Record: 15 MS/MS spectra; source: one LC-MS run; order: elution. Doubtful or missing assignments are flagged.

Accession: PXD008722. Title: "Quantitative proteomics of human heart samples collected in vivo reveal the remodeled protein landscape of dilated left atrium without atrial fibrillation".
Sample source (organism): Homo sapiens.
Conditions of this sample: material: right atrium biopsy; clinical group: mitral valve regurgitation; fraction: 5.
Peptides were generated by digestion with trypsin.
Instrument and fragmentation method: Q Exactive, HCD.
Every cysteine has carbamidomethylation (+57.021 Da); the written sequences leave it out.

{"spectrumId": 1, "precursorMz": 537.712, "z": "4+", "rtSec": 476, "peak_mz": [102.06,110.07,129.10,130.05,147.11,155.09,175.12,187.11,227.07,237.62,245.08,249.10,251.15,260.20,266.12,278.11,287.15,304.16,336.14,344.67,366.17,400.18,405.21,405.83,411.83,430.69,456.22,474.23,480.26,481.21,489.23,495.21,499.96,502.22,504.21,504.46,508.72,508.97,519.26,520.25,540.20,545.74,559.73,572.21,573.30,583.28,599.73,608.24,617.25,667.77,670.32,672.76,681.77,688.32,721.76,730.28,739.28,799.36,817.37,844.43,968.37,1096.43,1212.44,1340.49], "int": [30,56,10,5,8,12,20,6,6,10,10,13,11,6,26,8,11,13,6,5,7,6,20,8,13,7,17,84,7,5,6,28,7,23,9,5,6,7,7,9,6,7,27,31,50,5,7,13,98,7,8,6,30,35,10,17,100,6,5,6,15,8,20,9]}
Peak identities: 739.28 b12++ | 617.25 b10++ | 474.23 y4-H3PO4 | 110.07 immonium H | 573.30 y5-H3PO4 | 688.32 y6-H3PO4 | 572.21 y4 | 102.06 immonium E | 681.77 b11++ | 495.21 b8++ | 559.73 b9++ | 266.12 b2 | 405.21 y3 | 175.12 y1 | 730.28 b12-H2O++ | 608.24 b10-H2O++ | 304.16 y2 | 249.10 b2-NH3 | 411.83 b10+++ | 287.15 y5-H3PO4++ | 245.08 int(DE) | 237.62 y4-H3PO4++ | 430.69 b7++ | 366.17 b6++ | 672.76 b11-H2O++ | 227.07 int(DE-H2O) | 336.14 y5++ | 344.67 y6-H3PO4++ | 817.37 y7-H3PO4
ID: HQGHRDEEEDEDVS(+79.97)TER
Estimated probability: 0.98
Mods: phosphorylation on S14
Explained intensity: 72%
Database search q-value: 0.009
Observed mass: 2146.819 Da

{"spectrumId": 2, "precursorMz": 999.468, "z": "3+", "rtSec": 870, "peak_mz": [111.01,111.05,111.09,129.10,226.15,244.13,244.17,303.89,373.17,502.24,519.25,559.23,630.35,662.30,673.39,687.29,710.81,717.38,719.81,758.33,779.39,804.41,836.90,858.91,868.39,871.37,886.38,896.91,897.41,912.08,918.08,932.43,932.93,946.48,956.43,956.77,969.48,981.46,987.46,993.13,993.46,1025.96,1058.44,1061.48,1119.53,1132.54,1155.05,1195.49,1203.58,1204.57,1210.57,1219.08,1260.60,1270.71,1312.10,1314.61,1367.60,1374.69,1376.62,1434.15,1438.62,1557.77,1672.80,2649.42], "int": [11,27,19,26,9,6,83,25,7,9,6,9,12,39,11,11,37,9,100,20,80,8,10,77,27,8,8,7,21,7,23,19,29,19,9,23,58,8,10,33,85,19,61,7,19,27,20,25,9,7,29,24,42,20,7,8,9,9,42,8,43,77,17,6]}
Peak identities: 993.46 prec-NH3+++ | 244.17 y2 | 1376.62 b25++ | 993.13 prec-H2O+++ | 129.10 y1-H2O | 918.08 y25+++ | 897.41 y17-NH3++ 13C | 1270.71 y12 | 946.48 y9 | 1367.60 b25-H2O++ | 226.15 y2-H2O | 1434.15 y26++ | 1312.10 y24++ | 373.17 b3 | 896.91 y17-NH3++ | 244.13 b2
ID: KDEELDPM(+15.99)DPSSYSDAPRGTWSTGLPK selected as M+1
Estimated probability: 0.45
Alternatives: none of these (confidence 0.55)
Observed mass: 2995.382 Da (M+1 peak)

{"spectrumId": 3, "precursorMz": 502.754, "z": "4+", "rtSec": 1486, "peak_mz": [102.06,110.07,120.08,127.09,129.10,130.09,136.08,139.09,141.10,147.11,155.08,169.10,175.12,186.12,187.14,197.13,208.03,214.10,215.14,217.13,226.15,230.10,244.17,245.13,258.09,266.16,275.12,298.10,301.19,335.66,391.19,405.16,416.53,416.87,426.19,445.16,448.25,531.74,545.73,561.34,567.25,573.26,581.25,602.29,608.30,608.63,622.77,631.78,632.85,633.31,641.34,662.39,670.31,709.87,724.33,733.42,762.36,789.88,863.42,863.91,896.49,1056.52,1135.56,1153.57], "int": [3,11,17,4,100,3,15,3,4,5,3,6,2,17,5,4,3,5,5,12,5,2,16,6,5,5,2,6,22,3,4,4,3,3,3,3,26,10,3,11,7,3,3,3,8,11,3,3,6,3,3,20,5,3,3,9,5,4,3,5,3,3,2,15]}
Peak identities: 129.10 y1-H2O | 448.25 y4 | 301.19 y3 | 662.39 y6 | 120.08 immonium F | 186.12 b2 | 244.17 y2 | 136.08 immonium Y | 1153.57 y10 | 217.13 int(PF-CO) | 110.07 immonium H | 561.34 y5 | 608.63 y15+++ 13C | 733.42 y7 | 608.30 y15+++ | 169.10 b2-NH3 | 298.10 int(CH) | 245.13 int(PF) | 670.31 int(PFCHK) | 863.91 y14++ 13C | 187.14 int(TL-CO) | 266.16 int(HK) | 226.15 y2-H2O | 258.09 int(PC) | 215.14 int(TL) | 147.11 y1 | 789.88 y13++ | 405.16 int(PFC) | 127.09 int(GP-CO) | 197.13 int(TL-H2O) | 426.19 int(CHK) | 1056.52 y9 | 863.42 y14++ | 709.87 y12++ | 155.08 int(GP) | 130.09 y1-NH3 | 641.34 y11++ | 896.49 y8 | 445.16 int(FCH) | 573.26 int(FCHK) | 724.33 b12++ | 1135.56 y10-H2O | 230.10 int(PC-CO)
ID: GKPFCHKPCYATLFGPK
Estimated probability: 0.99
Mods: only the fixed ones
Explained intensity: 84%
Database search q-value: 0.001
Observed mass: 2006.987 Da

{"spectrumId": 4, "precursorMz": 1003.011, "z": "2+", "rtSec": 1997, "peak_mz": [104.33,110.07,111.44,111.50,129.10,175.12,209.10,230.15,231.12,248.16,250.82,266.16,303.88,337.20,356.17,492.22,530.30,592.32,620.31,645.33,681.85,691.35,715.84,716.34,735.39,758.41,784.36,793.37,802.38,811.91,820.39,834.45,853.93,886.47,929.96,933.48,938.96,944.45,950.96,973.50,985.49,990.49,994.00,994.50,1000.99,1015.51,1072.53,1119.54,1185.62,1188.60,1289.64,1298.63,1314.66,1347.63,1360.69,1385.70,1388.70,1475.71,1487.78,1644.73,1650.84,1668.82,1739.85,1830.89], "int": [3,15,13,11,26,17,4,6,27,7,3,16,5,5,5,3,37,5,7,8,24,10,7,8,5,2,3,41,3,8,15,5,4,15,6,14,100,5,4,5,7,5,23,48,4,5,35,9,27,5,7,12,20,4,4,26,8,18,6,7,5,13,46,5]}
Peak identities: 938.96 y17++ | 994.50 prec-NH3++ | 1739.85 y16 | 530.30 y4 | 1072.53 y9 | 1185.62 y10 | 1385.70 y12 | 994.00 prec-H2O++ | 1314.66 y11 | 1475.71 b14 | 175.12 y1 | 266.16 b2 | 820.39 b8 | 110.07 immonium H | 886.47 y7 | 933.48 b9 | 1668.82 y15 | 691.35 b7 | 1119.54 b11 | 645.33 y5 | 620.31 b6 | 929.96 y17-H2O++ | 337.20 b3 | 1015.51 y8 | 1830.89 b17 | 592.32 a6 | 1360.69 b13 | 209.10 int(HA) | 802.38 b8-H2O | 758.41 y6
ID: KHAD(-18.01)SVAELGEQIDNLQR
Estimated probability: 0.60
Alternatives: KHADS(-18.01)VAELGEQIDNLQR (confidence 0.30)
These differ only in where the modification sits.
Observed mass: 2004.007 Da

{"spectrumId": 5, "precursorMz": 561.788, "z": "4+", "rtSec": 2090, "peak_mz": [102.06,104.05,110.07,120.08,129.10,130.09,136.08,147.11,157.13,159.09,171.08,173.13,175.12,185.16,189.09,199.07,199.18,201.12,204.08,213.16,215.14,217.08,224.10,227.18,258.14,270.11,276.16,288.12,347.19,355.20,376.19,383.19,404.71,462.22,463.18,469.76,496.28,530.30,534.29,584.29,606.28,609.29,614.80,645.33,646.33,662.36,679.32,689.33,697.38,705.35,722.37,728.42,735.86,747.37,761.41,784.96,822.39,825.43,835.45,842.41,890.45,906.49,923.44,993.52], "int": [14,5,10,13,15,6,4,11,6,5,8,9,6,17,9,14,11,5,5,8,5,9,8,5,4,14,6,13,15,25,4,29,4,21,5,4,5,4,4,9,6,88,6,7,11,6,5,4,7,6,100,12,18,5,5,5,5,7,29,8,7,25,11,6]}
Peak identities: 129.10 b2++ | 102.06 immonium E | 110.07 immonium H | 584.29 y5 | 825.43 y7 | 697.38 y6 | 175.12 y1 | 104.05 immonium M | 469.76 y8++ | 404.71 y7-NH3++ | 534.29 y9++
ID: KKM(+15.99)EGDLNEIEIQLSHANR selected as M+3
Estimated probability: 0.40
Alternatives: KKM(+15.99)EGDLN(+0.98)EIEIQLSHANR selected as M+2 (confidence 0.40); none of these (confidence 0.20)
Deamidation and a 13C precursor both add about 1 Da.
Observed mass: 2243.123 Da (M+3 peak)

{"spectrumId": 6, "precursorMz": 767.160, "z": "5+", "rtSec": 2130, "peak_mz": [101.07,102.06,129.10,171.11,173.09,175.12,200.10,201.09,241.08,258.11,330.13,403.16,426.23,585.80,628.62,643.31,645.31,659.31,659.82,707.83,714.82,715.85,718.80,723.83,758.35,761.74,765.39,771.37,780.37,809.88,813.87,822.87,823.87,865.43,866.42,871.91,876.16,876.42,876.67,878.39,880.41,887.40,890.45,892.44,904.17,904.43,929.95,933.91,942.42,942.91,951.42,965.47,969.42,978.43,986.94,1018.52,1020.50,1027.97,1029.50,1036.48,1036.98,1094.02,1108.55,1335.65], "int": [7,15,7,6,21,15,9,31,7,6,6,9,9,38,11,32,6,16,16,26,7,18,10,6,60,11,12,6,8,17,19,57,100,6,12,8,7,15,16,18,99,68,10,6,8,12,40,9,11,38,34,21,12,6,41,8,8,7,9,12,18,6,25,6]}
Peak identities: 823.87 b15++ | 880.41 b16++ | 887.40 y15++ | 758.35 y13++ | 822.87 y14++ | 986.94 y17++ | 929.95 b17++ | 942.91 y16-NH3++ | 585.80 y10++ | 951.42 y16++ | 643.31 y11++ | 201.09 b2 | 707.83 y12++ | 173.09 a2 | 965.47 b18++ | 813.87 y14-H2O++ | 878.39 y15-H2O++ | 1036.98 y18++ 13C | 102.06 immonium E | 175.12 y1 | 1036.48 y18++ | 942.42 y16-H2O++ | 718.80 b13++ | 200.10 int(AQ) | 1029.50 b19++ | 871.91 b16-NH3++ | 1020.50 b19-H2O++ | 101.07 immonium Q | 1027.97 y18-NH3++ | 978.43 y17-NH3++ | 330.13 b3 | 1094.02 b20++ | 171.11 int(VA) | 258.11 int(QE)
ID: AEEPEEGHQGRESPIIVAQEETEDANEEAPLRDR selected as M+1
Estimated probability: 0.90
Mods: none
Explained intensity: 74%
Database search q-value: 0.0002
Observed mass: 3830.764 Da (M+1 peak)

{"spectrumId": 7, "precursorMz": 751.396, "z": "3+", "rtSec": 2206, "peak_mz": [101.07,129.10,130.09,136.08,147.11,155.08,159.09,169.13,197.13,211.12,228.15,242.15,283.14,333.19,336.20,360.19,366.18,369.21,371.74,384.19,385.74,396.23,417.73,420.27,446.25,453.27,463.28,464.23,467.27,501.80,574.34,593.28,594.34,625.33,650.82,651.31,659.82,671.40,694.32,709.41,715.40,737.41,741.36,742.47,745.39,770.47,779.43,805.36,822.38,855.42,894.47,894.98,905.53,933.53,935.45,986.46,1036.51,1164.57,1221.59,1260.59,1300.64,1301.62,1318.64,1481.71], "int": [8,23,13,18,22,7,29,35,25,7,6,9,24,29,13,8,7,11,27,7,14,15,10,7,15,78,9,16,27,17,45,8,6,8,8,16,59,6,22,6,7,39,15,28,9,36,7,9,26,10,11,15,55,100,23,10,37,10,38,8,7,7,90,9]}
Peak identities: 933.53 b8 | 1318.64 y11 | 659.82 y11++ | 905.53 a8 | 574.34 b5 | 1221.59 y10 | 1036.51 y8 | 770.47 b7 | 169.13 int(PV-CO) | 159.09 immonium W | 333.19 y2 | 742.47 a7 | 467.27 b8++ | 822.38 y6 | 197.13 int(PV) | 283.14 int(PGQ) | 129.10 y1-H2O | 147.11 y1 | 694.32 y5 | 136.08 immonium Y | 651.31 y11-NH3++ | 464.23 y3 | 894.98 b16++ 13C | 741.36 y12++ | 446.25 b4 | 385.74 b7++ | 336.20 b6++ | 130.09 y1-NH3 | 894.47 b16++ | 1164.57 y9 | 1481.71 y12 | 805.36 y6-NH3 | 745.39 prec-NH3+++ | 242.15 int(LQ) | 101.07 immonium Q | 360.19 int(PVY) | 625.33 int(PGQTLQ) | 650.82 y11-H2O++ | 593.28 y4 | 715.40 b13++ | 211.12 b2-NH3 | 1301.62 y11-NH3 | 779.43 b14++ | 384.19 int(PGQT) | 155.08 int(PG) | 1300.64 y11-H2O | 228.15 b2 | 671.40 b6
ID: ARFAKPVYPGQTLQTEMWK selected as M+1
Estimated probability: 0.99
Mods: none
Explained intensity: 79%
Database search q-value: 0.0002
Observed mass: 2251.166 Da (M+1 peak)

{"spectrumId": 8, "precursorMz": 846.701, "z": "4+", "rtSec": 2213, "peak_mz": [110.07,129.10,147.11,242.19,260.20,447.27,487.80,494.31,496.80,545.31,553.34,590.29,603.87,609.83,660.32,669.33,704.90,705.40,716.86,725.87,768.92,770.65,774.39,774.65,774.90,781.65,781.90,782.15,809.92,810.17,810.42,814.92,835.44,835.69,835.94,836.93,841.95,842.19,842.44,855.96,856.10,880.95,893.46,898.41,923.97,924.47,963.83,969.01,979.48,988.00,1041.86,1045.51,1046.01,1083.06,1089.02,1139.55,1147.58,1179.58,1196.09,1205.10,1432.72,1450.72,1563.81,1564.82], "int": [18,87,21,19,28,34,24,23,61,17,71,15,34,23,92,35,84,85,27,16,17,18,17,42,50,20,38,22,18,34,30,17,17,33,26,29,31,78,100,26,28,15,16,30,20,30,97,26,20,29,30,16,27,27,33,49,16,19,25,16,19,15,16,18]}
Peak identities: 842.44 prec-NH3++++ 13C | 963.83 b26+++ | 129.10 y1-H2O | 705.40 y6 | 704.90 b13++ | 842.19 prec-NH3++++ | 553.34 b10++ | 496.80 b9++ | 1139.55 y20++ | 603.87 b11++ | 447.27 b8++ | 1089.02 y19++ | 841.95 prec-H2O++++ | 1041.86 b28+++ | 924.47 y16++ 13C | 988.00 y17++ | 836.93 y14++ | 260.20 y2 | 1083.06 b20++ | 1046.01 y18++ 13C | 855.96 b16++ | 969.01 b18++ | 1196.09 y21++ | 487.80 y8++ | 494.31 y4 | 609.83 y10++ | 147.11 y1 | 923.97 y16++ | 979.48 y17-NH3++ | 242.19 y2-H2O | 110.07 immonium H | 545.31 y9++ | 768.92 b14++ | 893.46 b24+++ | 1147.58 b21++ | 1045.51 y18++ | 1205.10 b22++
ID: RRPTPATLVLTSDQSSPEIDEDRIPNPHLK selected as M+1
Estimated probability: 0.99
Mods: none
Explained intensity: 66%
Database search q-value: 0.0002
Observed mass: 3382.775 Da (M+1 peak)

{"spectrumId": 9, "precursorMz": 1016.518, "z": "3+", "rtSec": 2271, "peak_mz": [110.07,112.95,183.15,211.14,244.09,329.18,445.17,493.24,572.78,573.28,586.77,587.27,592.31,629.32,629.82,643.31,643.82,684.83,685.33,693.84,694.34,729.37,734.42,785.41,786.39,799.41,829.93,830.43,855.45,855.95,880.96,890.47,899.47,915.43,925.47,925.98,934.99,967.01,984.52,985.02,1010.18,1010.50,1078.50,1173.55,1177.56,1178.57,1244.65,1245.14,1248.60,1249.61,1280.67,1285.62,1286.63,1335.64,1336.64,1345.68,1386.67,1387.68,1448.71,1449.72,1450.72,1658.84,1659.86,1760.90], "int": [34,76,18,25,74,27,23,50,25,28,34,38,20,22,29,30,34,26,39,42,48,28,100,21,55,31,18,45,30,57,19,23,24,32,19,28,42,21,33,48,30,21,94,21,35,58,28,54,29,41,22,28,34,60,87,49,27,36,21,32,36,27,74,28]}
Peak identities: no assignments
ID: unidentified
Observed mass: 3046.532 Da

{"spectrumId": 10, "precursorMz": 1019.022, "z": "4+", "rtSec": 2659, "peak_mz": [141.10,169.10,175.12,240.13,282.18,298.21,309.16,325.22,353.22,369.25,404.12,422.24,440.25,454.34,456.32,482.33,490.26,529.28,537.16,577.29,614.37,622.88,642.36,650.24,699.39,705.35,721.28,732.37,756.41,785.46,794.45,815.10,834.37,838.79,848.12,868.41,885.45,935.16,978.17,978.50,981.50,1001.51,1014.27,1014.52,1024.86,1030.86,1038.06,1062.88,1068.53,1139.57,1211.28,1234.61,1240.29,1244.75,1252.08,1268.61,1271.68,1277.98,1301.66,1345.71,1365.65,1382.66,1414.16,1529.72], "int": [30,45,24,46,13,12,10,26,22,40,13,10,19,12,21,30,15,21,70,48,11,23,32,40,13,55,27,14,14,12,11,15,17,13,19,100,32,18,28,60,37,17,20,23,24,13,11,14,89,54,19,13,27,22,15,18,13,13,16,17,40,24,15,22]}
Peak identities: 868.41 y7 | 1068.53 y9 | 978.50 b27+++ 13C | 705.35 y6 | 1139.57 y10 | 577.29 y5 | 240.13 b3 | 169.10 b2 | 981.50 y8 | 141.10 a2 | 978.17 b27+++ | 1240.29 y33+++ | 325.22 a4 | 1382.66 y12 | 175.12 y1 | 622.88 b12++ | 1014.52 prec-NH3++++ 13C | 1529.72 y13 | 353.22 b4 | 1244.75 b12 | 1014.27 prec-NH3++++ | 1211.28 y32+++ | 848.12 b24+++ | 440.25 b5 | 935.16 b26+++ | 1268.61 y11 | 1301.66 y35+++ | 815.10 b23+++ | 1414.16 y25++ | 490.26 y4 | 1271.68 b24++ | 1030.86 b29+++ | 1277.98 y34+++ | 282.18 int(PAL) | 785.46 b15++ | 794.45 b8 | 614.37 b12-NH3++ | 1038.06 b19++ | 422.24 b5-H2O
ID: APALSPTRPPKKPLDYVQDHSSGVFNEASLYQSSIDR selected as M+2
Estimated probability: 0.99
Mods: none
Explained intensity: 66%
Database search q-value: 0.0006
Observed mass: 4072.059 Da (M+2 peak)

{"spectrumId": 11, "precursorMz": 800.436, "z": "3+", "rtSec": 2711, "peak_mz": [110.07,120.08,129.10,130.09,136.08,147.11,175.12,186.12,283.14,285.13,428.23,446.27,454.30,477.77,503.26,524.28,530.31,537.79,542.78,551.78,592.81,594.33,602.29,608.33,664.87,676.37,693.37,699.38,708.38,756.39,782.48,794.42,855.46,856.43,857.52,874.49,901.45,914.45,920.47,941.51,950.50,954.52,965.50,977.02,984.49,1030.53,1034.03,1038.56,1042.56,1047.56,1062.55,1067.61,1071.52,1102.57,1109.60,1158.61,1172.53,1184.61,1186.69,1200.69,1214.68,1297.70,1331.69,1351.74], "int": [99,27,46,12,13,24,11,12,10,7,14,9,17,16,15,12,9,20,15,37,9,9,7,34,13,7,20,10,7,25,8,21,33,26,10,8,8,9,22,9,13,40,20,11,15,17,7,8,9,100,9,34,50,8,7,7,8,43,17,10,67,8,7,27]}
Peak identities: 1047.56 y9 | 110.07 immonium H | 1214.68 b10 | 129.10 y1-H2O | 1184.61 y10 | 954.52 b8 | 1067.61 b9 | 855.46 b7 | 1351.74 b11 | 120.08 immonium F | 756.39 b6 | 147.11 y1 | 920.47 b15++ | 794.42 prec-NH3+++ | 1030.53 y9-NH3 | 477.77 b8++ | 428.23 b7++ | 136.08 immonium Y | 950.50 y8 | 524.28 y9++ | 186.12 int(GK) | 130.09 y1-NH3 | 977.02 b16++ | 446.27 y4 | 1062.55 b18++ | 592.81 y10++ | 602.29 int(PNYNI) | 1034.03 b17++ | 676.37 b11++ | 1331.69 y11 | 285.13 int(FH)
ID: RDLEIEVVLFHPNYNINGKK selected as M+1
Estimated probability: 0.99
Mods: none
Explained intensity: 63%
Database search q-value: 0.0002
Observed mass: 2398.286 Da (M+1 peak)

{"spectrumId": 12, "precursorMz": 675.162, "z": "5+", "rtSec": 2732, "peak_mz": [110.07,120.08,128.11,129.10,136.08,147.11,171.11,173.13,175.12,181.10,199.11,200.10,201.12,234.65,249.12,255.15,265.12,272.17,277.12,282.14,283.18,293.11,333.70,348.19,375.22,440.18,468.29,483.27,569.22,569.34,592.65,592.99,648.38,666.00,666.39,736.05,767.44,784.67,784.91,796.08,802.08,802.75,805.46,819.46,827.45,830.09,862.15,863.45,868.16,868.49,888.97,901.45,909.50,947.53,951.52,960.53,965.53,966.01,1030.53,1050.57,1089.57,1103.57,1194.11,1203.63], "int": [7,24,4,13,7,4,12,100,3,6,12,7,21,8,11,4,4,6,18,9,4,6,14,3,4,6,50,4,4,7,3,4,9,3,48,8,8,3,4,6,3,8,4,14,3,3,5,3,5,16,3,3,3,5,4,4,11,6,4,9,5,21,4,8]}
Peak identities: 173.13 a2 | 468.29 y4 | 666.39 y6 | 120.08 immonium F | 201.12 b2 | 277.12 int(FE) | 868.49 y8 | 819.46 y15-NH3++ | 333.70 y6++ | 171.11 int(PT-CO) | 199.11 int(PT) | 965.53 y9 | 249.12 int(FE-CO) | 648.38 y6-H2O | 1203.63 b21++ | 234.65 y4++ | 767.44 y7 | 802.75 b21+++ | 110.07 immonium H | 569.34 y5 | 136.08 immonium Y | 272.17 y2 | 293.11 int(EY) | 181.10 int(PT-H2O) | 440.18 int(FEY) | 868.16 y24+++ | 947.53 y9-H2O | 375.22 y7-H2O++ | 255.15 y2-NH3 | 283.18 int(PGK) | 483.27 y9++ | 265.12 int(EY-CO) | 960.53 y17++ | 569.22 int(FEYE) | 951.52 y17-H2O++ | 175.12 y1 | 348.19 b3
ID: SIFEYEPGKSSILQHERPPPLPTTPTPVPR selected as M+1
Estimated probability: 0.90
Mods: none
Explained intensity: 77%
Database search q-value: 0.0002
Observed mass: 3370.774 Da (M+1 peak)

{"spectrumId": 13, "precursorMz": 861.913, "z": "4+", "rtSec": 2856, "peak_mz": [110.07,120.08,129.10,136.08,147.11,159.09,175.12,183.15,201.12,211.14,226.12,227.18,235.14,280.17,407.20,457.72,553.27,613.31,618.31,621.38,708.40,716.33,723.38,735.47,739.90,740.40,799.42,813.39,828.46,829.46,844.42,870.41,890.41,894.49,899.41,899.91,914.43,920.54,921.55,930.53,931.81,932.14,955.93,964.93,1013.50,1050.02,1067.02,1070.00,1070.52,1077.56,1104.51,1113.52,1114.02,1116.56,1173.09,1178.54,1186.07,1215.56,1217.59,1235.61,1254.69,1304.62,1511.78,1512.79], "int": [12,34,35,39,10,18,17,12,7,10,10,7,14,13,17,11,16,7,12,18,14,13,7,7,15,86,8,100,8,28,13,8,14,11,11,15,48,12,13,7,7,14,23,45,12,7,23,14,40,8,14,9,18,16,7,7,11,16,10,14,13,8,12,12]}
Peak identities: 813.39 y7 | 914.43 y8 | 964.93 b17++ | 1070.52 y10 | 136.08 immonium Y | 120.08 immonium F | 955.93 b17-H2O++ | 1114.02 b20++ 13C | 175.12 y1 | 407.20 y7++ | 1215.56 b22++ | 553.27 y5 | 899.91 b16++ 13C | 1104.51 b20-H2O++ | 890.41 b16-H2O++ | 1070.00 b19++ | 716.33 y6 | 183.15 int(PL-CO) | 110.07 immonium H | 1013.50 y9 | 899.41 b16++ | 457.72 y8++ | 1217.59 y11 | 211.14 int(PL) | 1113.52 b20++ | 1304.62 y12 | 1178.54 b21-NH3++ | 201.12 int(LS)
ID: YKGEFDETRFHAGASTMPLSFGVTPYGYASR selected as M+2
Estimated probability: 0.90
Mods: none
Explained intensity: 53%
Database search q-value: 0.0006
Observed mass: 3443.623 Da (M+2 peak)

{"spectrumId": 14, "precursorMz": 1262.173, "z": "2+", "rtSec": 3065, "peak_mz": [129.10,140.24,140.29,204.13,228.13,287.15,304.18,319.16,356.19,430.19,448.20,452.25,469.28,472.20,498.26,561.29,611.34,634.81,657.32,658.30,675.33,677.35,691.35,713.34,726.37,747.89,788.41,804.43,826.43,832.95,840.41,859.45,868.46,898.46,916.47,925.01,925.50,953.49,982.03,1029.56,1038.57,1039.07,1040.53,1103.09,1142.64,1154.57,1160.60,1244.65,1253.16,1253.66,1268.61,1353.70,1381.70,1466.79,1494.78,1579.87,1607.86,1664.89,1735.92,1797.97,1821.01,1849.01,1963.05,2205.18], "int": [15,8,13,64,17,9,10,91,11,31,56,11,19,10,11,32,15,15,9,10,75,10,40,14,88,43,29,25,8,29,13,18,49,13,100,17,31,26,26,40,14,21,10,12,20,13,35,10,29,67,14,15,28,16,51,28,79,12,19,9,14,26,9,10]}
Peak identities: 916.47 y9 | 319.16 y3 | 726.37 b6 | 1607.86 b14 | 675.33 y6 | 1253.66 prec-NH3++ | 204.13 y2 | 448.20 y4 | 1494.78 b13 | 868.46 b16++ | 747.89 b13++ | 691.35 b12++ | 1029.56 y10 | 1160.60 b21++ | 561.29 y5 | 925.50 a8 | 430.19 y4-H2O | 1253.16 prec-H2O++ | 832.95 b15++ | 788.41 y7 | 1381.70 b12 | 1579.87 a14 | 953.49 b8 | 982.03 b18++ | 1849.01 b17 | 804.43 b14++ | 1039.07 b19++ 13C | 1142.64 y11 | 1735.92 b16 | 859.45 y8 | 925.01 b17++ | 228.13 int(NI) | 1466.79 y14-NH3 | 129.10 y1-H2O | 634.81 b11++ | 611.34 b5 | 1353.70 a12 | 1821.01 a17 | 1038.57 b19++ | 1268.61 b11 | 898.46 y9-H2O | 840.41 b7 | 1154.57 b10 | 1664.89 b15 | 1103.09 b20++ | 356.19 int(GAIN) | 498.26 b4 | 2205.18 b20 | 304.18 b2 | 658.30 y6-NH3 | 472.20 int(NIEN(+0.98)) | 1040.53 b9 | 657.32 y6-H2O | 1797.97 y17 | 1963.05 b18 | 287.15 b2-NH3
ID: FRGHLDNISNNLLIGAINIEN(+0.98)GK
Estimated probability: 0.99
Mods: deamidation on N21
Explained intensity: 95%
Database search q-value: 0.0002
Observed mass: 2522.331 Da

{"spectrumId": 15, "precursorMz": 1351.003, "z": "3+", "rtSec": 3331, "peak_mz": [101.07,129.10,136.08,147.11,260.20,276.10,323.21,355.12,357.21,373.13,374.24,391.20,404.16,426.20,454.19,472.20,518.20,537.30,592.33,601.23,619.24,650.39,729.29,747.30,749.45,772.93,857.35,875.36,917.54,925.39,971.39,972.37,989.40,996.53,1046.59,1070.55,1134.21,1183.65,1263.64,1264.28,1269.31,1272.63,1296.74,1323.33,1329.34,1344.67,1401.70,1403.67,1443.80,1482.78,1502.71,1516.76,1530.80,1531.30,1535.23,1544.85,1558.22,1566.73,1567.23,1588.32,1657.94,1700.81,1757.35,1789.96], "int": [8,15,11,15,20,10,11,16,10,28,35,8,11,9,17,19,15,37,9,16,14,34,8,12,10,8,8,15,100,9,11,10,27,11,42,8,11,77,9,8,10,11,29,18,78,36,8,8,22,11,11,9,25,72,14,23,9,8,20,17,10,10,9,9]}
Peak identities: 917.54 y8 | 1183.65 y10 | 1531.30 y26++ 13C | 1046.59 y9 | 537.30 y4 | 374.24 y3 | 650.39 y5 | 1296.74 y11 | 373.13 b3 | 989.40 b8 | 1530.80 y26++ | 1544.85 y13 | 1443.80 y12 | 260.20 y2 | 1567.23 b26++ 13C | 472.20 b4 | 454.19 b4-H2O | 601.23 b5-H2O | 355.12 b3-H2O | 875.36 b7 | 147.11 y1 | 129.10 y1-H2O | 518.20 int(M(+15.99)QQN) | 619.24 b5 | 747.30 b6 | 404.16 int(M(+15.99)QQ) | 971.39 b8-H2O | 323.21 int(PPK) | 136.08 immonium Y | 357.21 y3-NH3 | 1657.94 y14 | 276.10 int(M(+15.99)Q) | 749.45 y6 | 972.37 b8-NH3 | 592.33 y10++ | 1558.22 b26-NH3++ | 857.35 b7-H2O | 729.29 b6-H2O | 1566.73 b26++ | 391.20 int(KFD) | 772.93 y13++ | 101.07 immonium Q
ID: EDQVM(+15.99)QQNPPKFDKIEDMAMLTFLHEPAVLYNLK selected as M+2
Estimated probability: 0.99
Mods: oxidation on M5
Explained intensity: 74%
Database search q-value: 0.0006
Observed mass: 4049.987 Da (M+2 peak)